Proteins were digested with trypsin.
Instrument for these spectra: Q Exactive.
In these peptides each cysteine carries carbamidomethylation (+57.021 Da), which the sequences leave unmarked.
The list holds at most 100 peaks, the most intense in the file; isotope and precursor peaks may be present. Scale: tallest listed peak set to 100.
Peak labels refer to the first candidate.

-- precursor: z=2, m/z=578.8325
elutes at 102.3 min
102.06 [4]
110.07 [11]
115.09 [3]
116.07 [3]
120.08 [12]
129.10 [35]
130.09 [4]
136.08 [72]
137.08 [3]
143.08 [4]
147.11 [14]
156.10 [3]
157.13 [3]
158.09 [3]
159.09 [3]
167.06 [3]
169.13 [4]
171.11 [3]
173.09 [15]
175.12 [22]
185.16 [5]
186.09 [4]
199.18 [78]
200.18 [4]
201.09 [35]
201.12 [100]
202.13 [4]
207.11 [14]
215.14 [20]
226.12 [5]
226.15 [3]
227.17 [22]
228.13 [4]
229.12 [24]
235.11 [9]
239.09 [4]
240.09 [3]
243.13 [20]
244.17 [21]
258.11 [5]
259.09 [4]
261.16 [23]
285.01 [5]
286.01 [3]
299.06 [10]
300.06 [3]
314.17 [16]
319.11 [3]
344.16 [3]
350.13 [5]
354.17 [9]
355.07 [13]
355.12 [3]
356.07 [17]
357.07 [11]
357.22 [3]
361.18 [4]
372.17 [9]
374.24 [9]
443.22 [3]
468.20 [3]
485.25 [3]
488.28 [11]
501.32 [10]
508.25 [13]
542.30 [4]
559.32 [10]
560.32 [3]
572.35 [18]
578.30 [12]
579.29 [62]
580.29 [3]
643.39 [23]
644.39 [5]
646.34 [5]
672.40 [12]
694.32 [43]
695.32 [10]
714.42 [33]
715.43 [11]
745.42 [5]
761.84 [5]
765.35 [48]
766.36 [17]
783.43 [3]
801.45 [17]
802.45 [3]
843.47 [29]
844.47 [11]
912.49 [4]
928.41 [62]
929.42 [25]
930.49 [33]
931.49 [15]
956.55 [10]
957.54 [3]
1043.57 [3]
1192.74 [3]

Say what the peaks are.
mz,ion
147.11,y1 +K
261.16,y2 +N
374.24,y3 +L
488.28,y4 +N
559.32,y5 +A
672.40,y6 +L
801.45,y7 +E
930.49,y8 +E
1043.57,y9 +I
227.17,b2 +LI
783.43,b7
129.10,y1-H2O
130.09,y1-NH3
357.22,y3-NH3
912.49,y8-H2O
199.18,a2
314.17,internal ELA
354.17,internal IEE-H2O
372.17,internal IEE
443.22,internal EELA
102.06,E immonium
200.18,a2 isotope
560.32,y5 isotope
802.45,y7 isotope
931.49,y8 isotope

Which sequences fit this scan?
* LIEELANLNK | 99%

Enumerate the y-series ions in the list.
y1, y2, y3, y4, y5, y6, y7, y8 and y9.

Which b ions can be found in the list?
b2 and b7.

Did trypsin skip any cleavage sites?
No missed sites.